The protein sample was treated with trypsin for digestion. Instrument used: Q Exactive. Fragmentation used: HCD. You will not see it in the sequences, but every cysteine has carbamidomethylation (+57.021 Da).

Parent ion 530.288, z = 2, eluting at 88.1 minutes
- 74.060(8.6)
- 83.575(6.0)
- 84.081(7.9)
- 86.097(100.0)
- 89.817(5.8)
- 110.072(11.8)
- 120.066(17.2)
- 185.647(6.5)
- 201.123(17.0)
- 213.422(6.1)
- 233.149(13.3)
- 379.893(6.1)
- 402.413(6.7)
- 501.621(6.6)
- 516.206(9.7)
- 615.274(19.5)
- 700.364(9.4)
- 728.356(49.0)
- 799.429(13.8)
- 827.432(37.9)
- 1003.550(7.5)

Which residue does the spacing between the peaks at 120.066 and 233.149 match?
The peaks are 113.083 apart, matching leucine or isoleucine (L/I) with residue mass 113.084.

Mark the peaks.
imm(L/I) 86.10
b6 728.36
b7 827.43
b5 615.27
y1 120.07
a7 799.43
y2 233.15
b4 516.21
a6 700.36
imm(T) 74.06

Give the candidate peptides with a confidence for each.
RDDEVIVLT - 99%